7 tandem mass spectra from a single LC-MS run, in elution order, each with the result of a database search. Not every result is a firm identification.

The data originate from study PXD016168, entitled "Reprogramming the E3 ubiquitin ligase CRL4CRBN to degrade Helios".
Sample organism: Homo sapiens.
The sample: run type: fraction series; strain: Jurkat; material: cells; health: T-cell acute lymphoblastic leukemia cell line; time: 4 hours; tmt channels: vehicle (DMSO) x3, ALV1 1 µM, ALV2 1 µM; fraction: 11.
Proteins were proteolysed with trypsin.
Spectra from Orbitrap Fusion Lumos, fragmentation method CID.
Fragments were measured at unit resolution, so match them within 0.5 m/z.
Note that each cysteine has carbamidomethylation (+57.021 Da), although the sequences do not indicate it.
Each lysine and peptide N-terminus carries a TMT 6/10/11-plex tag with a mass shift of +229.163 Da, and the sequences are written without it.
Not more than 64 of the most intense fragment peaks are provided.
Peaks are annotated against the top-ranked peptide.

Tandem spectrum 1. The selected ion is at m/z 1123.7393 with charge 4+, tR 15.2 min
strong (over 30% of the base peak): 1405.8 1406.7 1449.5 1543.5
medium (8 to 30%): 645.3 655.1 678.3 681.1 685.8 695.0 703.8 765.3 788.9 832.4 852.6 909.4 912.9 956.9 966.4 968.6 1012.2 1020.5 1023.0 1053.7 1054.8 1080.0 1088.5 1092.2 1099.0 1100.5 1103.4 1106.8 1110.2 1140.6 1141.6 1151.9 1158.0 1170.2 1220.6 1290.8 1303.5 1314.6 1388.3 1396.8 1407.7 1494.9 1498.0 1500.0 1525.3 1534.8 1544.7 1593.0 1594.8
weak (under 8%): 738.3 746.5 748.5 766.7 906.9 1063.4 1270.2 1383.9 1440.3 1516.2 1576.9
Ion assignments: no assignments
Best hit: not identified

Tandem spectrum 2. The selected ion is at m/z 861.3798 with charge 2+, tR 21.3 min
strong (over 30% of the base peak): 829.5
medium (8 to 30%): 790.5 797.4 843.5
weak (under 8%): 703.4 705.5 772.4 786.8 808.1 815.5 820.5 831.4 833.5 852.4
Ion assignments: no assignments
Best hit: AM(+15.99)QEFGTM(+15.99)CTER
Reliability: 60%

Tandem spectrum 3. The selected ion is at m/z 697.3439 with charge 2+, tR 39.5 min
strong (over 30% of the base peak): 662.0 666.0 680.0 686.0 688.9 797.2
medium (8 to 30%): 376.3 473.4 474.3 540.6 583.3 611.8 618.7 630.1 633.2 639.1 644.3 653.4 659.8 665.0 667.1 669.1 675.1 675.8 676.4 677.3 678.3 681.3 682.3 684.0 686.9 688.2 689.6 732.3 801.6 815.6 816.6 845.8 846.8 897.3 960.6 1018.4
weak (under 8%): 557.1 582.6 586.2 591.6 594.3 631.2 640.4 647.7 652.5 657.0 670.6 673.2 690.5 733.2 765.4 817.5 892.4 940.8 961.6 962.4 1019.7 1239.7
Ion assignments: no assignments
Best hit: unidentified

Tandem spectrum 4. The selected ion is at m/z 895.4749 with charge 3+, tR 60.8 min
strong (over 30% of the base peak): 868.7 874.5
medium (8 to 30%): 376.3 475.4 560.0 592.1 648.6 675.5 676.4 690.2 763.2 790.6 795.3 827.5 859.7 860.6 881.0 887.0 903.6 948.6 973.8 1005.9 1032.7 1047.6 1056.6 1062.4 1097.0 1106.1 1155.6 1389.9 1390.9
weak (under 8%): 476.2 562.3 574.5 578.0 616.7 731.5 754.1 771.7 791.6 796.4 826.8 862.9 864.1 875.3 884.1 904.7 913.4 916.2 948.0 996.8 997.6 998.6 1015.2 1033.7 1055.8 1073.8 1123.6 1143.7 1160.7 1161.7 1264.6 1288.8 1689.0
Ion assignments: no assignments
Best hit: no reliable match

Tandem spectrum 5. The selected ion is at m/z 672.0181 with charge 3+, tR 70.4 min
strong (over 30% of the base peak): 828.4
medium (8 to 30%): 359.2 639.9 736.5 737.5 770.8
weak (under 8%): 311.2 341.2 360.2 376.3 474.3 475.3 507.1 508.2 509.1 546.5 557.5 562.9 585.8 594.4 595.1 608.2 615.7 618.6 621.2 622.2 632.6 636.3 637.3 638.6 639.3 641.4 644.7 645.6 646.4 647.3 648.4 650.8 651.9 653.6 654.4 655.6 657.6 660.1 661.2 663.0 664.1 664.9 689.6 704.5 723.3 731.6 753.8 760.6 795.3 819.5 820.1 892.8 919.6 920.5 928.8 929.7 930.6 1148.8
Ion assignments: no assignments
Best hit: no confident match

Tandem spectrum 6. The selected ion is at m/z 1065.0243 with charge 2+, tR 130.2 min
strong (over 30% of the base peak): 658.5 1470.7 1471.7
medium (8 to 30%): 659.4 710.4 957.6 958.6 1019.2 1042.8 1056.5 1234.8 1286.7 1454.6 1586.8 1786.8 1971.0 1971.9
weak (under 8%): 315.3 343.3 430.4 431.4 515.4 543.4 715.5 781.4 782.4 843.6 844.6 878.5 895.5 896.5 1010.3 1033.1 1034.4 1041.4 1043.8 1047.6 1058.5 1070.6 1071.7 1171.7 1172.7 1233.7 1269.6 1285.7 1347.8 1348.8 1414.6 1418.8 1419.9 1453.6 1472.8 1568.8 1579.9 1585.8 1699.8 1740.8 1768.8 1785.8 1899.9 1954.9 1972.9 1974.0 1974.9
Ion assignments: no assignments
Best hit: no reliable match

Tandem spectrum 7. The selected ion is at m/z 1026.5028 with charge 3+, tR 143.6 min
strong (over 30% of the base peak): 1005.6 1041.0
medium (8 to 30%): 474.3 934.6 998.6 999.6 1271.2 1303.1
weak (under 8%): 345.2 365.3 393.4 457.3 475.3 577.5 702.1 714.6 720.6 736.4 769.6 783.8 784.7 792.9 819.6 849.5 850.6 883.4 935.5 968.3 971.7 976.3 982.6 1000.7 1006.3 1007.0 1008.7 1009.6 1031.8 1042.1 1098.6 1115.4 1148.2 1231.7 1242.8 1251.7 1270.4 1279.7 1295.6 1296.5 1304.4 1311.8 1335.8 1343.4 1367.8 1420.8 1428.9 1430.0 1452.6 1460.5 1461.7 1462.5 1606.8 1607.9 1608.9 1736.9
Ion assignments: 1005.6: y(8) | 1041.0: y(20)++ | 1303.1: b(22)++ | 998.6: b(6) | 999.6: b(6) iso1 | 474.3: y(4) | 1607.9: y(15)-NH3 | 1251.7: a(9) | 1606.8: y(15)-H2O | 345.2: y(3) | 475.3: y(4) iso1 | 849.5: y(7) | 1115.4: b(19)++ | 850.6: y(7) iso1 | 1608.9: y(15)-NH3 iso1
Best hit: YM(+15.99)MIVDPAISSSGPAGSYRPYDEGLR
Reliability: 45%
Competing matches: YMM(+15.99)IVDPAISSSGPAGSYRPYDEGLR, probability 40%
Taxon: Homo sapiens